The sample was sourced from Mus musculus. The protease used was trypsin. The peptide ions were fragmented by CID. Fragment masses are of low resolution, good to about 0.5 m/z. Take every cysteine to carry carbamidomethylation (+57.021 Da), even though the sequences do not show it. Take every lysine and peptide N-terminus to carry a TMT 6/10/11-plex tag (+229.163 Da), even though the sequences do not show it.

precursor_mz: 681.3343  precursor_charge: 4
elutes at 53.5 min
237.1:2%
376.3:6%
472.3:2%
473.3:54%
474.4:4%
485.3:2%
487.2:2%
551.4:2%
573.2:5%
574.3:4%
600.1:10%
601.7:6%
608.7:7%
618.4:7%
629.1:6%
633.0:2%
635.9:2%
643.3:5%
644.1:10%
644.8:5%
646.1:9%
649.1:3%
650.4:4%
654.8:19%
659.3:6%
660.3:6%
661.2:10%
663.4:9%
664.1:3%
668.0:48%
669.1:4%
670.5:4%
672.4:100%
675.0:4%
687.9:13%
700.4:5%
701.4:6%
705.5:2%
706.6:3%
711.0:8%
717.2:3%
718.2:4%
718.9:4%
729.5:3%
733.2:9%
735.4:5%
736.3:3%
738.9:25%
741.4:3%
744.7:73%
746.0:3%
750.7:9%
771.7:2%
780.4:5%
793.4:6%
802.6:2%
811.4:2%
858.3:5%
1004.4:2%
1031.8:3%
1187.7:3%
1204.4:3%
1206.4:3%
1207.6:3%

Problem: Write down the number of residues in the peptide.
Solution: The peptide has 23 residues.

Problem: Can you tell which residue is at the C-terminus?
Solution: Lysine (K).

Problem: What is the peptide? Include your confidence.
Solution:
#1 SPADSGNDQDANGTSSSQLSTPK | confident, 99%

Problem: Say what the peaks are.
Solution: 376.3 (y1 +K) | 473.3 (y2 +P) | 811.4 (y14²⁺) | 485.3 (b3 +SPA) | 644.1 (b11²⁺) | 701.4 (b12²⁺ +N) | 780.4 (b14²⁺ +GT) | 600.1 (b4 or b10-H2O²⁺) | 661.2 (y4 or y11²⁺) | 744.7 (b6 or y13-H2O²⁺) | 474.4 (y2+i)

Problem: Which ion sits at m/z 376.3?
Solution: m/z 376.3, ion y1, the last residue (K), charge 1+.

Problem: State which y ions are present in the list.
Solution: y1, y2 and y14.

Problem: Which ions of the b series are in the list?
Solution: b3, b11, b12 and b14.